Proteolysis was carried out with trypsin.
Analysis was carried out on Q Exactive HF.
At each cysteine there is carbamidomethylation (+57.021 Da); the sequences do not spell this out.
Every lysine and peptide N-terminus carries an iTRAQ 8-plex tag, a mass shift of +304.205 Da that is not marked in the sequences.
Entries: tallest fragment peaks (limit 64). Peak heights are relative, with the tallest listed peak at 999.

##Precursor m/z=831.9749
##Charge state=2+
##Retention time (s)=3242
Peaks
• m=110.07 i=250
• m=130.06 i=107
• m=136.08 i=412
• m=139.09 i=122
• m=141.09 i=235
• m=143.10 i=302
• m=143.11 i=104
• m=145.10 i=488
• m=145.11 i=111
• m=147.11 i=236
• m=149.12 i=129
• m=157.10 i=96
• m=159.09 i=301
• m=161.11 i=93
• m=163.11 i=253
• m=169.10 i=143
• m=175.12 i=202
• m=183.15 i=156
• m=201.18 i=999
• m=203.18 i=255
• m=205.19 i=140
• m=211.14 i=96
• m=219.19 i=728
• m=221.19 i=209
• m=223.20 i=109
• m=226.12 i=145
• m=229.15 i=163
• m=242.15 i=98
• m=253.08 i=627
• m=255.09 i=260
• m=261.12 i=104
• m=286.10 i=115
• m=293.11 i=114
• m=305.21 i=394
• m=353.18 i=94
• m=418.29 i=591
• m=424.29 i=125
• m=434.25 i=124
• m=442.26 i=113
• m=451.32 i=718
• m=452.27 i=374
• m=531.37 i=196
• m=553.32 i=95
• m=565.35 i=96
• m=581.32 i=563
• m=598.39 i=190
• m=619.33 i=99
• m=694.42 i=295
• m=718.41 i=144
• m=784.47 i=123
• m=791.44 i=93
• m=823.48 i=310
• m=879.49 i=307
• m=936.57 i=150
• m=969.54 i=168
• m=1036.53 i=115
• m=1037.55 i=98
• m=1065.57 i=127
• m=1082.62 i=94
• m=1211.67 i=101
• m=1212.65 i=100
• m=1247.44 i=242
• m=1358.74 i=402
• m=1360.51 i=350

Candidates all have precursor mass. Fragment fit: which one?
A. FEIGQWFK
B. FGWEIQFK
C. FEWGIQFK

Answer: A

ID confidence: 0.99
Matched peaks:
451.32: y1
598.39: y2
784.47: y3
969.54: y5
1082.62: y6
1211.67: y7
452.27: b1
581.32: b2
694.42: b3
879.49: b5
1065.57: b6
1212.65: b7
424.29: a1
553.32: a2
159.09: immonium W